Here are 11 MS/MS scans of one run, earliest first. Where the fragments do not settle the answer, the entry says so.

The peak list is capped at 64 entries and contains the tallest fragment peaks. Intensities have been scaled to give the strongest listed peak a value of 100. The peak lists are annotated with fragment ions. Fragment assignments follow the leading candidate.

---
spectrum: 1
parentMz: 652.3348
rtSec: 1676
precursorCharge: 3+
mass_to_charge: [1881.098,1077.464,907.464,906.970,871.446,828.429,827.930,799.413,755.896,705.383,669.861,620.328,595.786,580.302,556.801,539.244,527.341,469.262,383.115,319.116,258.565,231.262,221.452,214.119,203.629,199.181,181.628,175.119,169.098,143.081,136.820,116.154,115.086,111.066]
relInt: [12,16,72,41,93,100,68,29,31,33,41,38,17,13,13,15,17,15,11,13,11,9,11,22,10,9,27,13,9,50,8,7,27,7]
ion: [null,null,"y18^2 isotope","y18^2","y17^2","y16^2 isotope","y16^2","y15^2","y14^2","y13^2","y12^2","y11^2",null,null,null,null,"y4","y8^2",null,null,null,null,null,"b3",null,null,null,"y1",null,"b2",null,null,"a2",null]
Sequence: AAASGSTAVQSSPPTDRPVR, 99%

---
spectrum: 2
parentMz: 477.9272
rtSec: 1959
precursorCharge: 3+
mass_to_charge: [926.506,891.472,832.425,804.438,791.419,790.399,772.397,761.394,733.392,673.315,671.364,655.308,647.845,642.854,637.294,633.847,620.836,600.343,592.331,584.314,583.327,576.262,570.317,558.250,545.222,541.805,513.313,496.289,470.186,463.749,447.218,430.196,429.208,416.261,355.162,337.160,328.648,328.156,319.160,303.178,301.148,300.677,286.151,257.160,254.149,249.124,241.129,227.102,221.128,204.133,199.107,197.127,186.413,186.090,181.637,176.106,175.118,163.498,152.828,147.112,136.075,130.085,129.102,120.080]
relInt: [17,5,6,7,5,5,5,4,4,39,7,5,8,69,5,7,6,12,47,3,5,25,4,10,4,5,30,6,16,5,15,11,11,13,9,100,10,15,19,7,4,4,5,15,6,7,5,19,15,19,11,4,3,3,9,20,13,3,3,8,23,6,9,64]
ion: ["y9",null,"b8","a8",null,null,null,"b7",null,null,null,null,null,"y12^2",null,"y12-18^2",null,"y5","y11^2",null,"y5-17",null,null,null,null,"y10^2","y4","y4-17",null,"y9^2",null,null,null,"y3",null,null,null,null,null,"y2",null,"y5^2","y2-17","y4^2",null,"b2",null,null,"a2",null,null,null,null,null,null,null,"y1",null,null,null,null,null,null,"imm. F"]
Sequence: FTTRPGTASPIQR, 99%

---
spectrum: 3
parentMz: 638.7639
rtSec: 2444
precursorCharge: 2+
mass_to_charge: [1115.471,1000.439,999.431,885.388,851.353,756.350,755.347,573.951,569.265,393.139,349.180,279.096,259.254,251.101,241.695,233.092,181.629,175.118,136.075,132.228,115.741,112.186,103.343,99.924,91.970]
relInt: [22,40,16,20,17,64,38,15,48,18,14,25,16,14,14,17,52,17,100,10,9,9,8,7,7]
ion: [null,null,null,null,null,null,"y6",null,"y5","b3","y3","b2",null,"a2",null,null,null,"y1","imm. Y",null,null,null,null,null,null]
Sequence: YDNEWGYSSR, 99%

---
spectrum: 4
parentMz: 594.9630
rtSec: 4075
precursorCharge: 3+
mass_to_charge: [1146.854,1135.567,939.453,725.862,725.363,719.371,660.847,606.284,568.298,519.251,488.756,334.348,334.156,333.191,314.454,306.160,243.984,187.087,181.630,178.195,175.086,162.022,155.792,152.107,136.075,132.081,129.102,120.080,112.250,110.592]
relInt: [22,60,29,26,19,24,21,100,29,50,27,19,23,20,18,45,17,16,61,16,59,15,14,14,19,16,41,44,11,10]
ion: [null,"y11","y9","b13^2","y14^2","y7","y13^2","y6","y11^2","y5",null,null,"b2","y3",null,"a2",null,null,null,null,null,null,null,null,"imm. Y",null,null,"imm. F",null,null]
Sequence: FWEGKPVGYLSGEASR, 99%

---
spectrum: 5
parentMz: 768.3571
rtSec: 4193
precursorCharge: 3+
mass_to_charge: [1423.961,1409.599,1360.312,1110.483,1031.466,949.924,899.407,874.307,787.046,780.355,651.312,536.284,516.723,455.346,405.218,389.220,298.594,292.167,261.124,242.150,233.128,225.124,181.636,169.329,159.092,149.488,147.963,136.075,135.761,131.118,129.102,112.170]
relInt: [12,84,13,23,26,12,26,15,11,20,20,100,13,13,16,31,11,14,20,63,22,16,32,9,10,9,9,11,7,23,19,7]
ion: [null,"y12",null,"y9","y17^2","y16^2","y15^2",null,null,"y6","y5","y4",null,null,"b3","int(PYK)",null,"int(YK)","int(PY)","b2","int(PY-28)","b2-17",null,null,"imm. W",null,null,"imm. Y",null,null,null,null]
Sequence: IQYTPYKPSDGSWEDPTYR, 90%

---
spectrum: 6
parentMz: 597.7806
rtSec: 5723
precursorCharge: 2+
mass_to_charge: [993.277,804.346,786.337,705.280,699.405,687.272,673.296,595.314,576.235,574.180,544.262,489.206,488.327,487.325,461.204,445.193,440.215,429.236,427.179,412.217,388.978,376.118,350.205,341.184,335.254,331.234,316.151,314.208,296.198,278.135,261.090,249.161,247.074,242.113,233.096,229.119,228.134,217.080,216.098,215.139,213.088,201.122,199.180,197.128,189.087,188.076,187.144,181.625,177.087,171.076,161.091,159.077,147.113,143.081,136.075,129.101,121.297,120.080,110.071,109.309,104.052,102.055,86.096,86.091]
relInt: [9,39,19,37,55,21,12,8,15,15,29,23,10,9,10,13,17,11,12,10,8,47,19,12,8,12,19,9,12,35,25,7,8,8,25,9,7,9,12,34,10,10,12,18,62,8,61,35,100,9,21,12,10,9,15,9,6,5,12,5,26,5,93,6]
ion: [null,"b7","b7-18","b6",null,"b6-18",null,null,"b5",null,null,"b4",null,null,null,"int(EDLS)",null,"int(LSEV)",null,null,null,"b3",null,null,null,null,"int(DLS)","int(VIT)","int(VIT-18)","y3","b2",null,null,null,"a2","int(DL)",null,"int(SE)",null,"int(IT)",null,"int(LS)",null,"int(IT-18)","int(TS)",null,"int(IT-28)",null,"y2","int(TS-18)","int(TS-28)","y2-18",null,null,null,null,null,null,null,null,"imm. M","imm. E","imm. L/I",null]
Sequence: MEDLSEVITSA, 99%

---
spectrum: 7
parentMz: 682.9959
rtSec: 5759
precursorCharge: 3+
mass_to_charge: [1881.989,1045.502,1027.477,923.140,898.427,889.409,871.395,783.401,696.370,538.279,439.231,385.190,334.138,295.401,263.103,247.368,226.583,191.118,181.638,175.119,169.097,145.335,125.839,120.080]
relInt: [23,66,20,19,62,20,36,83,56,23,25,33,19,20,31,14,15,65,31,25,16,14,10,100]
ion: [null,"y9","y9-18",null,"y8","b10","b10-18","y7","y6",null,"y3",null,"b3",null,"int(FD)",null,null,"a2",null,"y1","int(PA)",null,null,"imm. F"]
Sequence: AFDPATGAGTIFDSGTVYTR, 90%

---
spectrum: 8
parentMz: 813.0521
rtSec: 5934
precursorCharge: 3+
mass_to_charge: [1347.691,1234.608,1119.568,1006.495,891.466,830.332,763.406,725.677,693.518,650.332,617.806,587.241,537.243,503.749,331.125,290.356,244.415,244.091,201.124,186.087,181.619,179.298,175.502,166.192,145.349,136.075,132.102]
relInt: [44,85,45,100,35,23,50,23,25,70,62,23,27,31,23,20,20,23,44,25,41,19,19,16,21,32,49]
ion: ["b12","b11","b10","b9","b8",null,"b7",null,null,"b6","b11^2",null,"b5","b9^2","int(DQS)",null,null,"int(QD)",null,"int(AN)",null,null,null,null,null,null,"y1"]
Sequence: LNDGHILQDIDIEDQSEGGANAL, 90%

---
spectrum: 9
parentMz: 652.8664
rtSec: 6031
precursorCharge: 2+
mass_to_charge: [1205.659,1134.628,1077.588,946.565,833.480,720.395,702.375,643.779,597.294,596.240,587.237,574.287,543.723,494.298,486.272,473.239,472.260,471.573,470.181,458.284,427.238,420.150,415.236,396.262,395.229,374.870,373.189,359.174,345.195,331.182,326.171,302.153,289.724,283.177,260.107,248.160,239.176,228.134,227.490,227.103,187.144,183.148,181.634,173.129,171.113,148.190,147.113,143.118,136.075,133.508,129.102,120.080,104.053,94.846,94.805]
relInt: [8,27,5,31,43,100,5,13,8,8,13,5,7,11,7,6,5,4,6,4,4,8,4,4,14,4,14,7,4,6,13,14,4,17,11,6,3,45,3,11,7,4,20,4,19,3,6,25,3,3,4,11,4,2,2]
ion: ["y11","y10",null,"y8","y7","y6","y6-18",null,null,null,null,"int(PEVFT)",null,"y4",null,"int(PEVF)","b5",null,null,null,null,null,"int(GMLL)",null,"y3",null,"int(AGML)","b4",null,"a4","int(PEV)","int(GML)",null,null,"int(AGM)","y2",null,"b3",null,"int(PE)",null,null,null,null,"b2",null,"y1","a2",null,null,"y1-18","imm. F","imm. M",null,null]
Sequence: VAGMLLPEVFTK, 99%

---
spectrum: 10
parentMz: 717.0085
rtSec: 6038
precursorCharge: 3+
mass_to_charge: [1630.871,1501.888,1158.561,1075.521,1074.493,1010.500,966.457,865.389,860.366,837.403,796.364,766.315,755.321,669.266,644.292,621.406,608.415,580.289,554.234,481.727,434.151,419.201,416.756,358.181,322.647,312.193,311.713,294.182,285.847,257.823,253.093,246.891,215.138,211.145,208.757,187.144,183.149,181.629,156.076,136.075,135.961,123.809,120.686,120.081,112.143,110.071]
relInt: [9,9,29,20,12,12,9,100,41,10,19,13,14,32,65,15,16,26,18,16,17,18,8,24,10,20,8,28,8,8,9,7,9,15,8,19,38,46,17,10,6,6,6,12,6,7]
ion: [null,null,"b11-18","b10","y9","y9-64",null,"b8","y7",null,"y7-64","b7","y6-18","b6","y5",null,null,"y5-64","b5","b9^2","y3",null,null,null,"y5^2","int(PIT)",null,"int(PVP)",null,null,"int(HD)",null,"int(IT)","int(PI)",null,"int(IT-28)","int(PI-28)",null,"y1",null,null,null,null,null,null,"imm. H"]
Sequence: DGIMHDPVPITISEPIMM(ox)H, 55%; alternatively DGIMHDPVPITISEPIM(ox)MH, 45%
The fragments leave the site open.

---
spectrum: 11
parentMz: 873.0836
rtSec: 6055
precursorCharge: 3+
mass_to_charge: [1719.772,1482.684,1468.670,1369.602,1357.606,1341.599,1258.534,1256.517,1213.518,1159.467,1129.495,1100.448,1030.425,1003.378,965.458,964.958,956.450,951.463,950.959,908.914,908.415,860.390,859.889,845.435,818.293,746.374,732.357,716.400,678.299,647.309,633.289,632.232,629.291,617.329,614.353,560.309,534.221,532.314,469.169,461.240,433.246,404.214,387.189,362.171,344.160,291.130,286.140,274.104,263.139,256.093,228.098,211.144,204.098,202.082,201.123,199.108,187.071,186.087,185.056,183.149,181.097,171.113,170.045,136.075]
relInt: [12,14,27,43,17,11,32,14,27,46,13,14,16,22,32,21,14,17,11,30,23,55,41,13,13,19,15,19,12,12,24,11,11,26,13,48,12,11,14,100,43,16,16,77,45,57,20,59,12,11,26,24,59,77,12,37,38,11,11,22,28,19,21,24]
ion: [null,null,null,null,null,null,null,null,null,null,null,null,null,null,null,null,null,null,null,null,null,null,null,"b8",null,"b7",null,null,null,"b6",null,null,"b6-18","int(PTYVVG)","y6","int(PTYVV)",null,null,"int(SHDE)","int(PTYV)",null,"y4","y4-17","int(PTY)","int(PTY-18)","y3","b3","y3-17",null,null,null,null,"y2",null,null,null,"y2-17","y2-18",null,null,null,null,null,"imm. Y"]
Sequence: GDIPTYVVGVNADAYSHDEPIISNA, 90%

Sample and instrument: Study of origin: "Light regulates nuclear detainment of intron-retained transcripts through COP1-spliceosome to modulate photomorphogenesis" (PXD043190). The specimen is from Arabidopsis thaliana. Experimental condition: genotype: DCS2 overexpression (YFP tag); treatment: immunoprecipitation bait DCS2 (YFP tag). Digestion was done with trypsin. These are HCD spectra acquired on Orbitrap Fusion.